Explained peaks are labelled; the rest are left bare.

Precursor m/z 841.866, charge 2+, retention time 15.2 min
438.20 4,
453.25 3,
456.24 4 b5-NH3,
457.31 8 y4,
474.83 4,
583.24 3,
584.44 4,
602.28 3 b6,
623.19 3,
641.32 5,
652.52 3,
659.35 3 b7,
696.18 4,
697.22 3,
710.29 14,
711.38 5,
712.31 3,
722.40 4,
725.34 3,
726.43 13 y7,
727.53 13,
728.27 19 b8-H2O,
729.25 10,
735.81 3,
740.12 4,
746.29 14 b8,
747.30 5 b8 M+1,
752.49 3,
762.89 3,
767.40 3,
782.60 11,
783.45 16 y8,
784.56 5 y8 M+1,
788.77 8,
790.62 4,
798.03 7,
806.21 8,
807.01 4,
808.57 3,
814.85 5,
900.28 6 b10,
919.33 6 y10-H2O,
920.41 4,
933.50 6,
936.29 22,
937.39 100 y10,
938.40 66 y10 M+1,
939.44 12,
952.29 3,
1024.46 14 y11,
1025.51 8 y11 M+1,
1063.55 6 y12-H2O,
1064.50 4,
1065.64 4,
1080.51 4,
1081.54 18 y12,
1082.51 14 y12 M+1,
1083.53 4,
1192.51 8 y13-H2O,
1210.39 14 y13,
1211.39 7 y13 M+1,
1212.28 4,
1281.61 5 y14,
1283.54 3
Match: SGEQAEGSPGGPGDSQGR[+10.0083]
Confidence in the match: 99%
Monoisotopic mass: 1681.7167 Da; Matched intensity: 62%; Bonds covered: 8 of 17; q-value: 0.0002; Species: Homo sapiens; Neutral mass: 1681.717 Da; Order not fixed by the main ion series: S1-Q4, P9-G10, P12-D14, S15-R18

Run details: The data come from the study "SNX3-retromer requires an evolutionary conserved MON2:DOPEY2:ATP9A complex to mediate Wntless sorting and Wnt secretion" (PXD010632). Organism of origin: Homo sapiens. The sample: strain: RPE-1; material: cell lysate; extract: GFP nanotrap immunoprecipitation; silac channels: GFP (light), GFP-SNX3 (medium), GFP-SNX12 (heavy). Cleaved with trypsin. Acquired on LTQ Orbitrap Velos with CID. Expect fragment mass errors of up to 0.5 m/z.